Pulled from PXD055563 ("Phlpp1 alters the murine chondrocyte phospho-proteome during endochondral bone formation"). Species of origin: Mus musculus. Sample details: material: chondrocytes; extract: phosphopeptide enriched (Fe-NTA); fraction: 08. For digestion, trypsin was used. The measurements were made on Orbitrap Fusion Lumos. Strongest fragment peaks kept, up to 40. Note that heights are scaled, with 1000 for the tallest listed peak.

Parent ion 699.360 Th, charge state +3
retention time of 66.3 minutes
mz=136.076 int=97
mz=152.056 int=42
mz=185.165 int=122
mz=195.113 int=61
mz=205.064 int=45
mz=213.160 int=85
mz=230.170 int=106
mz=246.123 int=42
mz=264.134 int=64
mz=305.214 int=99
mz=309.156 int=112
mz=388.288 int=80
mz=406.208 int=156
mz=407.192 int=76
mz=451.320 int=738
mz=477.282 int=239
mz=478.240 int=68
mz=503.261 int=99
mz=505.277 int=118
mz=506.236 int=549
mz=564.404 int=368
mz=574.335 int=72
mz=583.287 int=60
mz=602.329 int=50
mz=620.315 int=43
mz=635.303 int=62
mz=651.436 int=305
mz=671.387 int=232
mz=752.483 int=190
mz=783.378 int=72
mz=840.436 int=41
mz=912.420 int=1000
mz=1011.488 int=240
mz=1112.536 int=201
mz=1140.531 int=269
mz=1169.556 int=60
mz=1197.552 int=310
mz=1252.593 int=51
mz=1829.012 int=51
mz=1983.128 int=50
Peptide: [Acetyl]-SYGRPPPDVEGM[Oxidation]TSLK[TMTpro] (99%)
Modifications: acetylation on the N-terminus, oxidation on M12 and a TMTpro tag on K16; Calculated monoisotopic mass: 2095.0580 Da; Intensity explained: 70%; Cleavages seen: 9 of 15; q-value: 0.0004; Source protein: Serine/arginine-rich splicing factor 2 (Srsf2, Q62093); Protein positions: 2-17; Neutral mass: 2095.058 Da
Matched peaks:
imm. Y 136.076
internal PP 195.113
internal GM[Oxidation] 205.064
intact tag 305.214
internal PPPD 407.192
y1 451.320
a4 478.240
b4 506.236
y2 564.404
internal PPPDVE 635.303
y3 651.436
y4 752.483
b8 912.420
b9 1011.488
a10 1112.536
b10 1140.531
a11 1169.556
b11 1197.552